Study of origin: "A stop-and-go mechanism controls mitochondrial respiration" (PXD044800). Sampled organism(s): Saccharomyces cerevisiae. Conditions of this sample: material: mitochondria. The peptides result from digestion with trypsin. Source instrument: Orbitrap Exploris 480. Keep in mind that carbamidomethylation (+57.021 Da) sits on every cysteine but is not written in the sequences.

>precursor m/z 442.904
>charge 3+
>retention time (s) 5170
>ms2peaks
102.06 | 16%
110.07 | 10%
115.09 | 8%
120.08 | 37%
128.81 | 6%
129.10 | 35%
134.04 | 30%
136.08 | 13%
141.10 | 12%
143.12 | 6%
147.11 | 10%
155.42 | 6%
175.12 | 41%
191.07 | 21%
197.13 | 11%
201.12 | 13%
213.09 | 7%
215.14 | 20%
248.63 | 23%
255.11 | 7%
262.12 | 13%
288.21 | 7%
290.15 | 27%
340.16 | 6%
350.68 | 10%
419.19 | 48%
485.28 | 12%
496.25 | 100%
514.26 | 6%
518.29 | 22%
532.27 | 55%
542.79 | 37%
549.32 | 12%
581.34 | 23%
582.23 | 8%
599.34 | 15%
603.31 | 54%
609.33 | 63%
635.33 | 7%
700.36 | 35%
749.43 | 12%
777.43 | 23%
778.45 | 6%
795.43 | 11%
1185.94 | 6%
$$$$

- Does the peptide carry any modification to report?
  No.

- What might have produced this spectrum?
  {"ELDRLPALEDR": "almost certain, 99%"}

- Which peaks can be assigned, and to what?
  102.06: a1, 175.12: y1, 215.14: a2, 248.63: b4-H2O²⁺, 290.15: y2, 350.68: y6²⁺, 419.19: y3, 485.28: y8²⁺, 496.25: b4-H2O, 514.26: b4, 532.27: y4, 542.79: y9²⁺, 599.34: y10²⁺, 603.31: y5, 609.33: b5-H2O, 700.36: y6, 777.43: b7-H2O, 795.43: b7

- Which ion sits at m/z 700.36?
  m/z 700.36 is due to y6, that is, the last 6 residues (PALEDR), charge 1+.

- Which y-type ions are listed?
  y1, y2, y3, y4, y5, y6, y8, y9 and y10.

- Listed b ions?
  b4 and b7.

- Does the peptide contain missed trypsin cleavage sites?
  1, located after R4.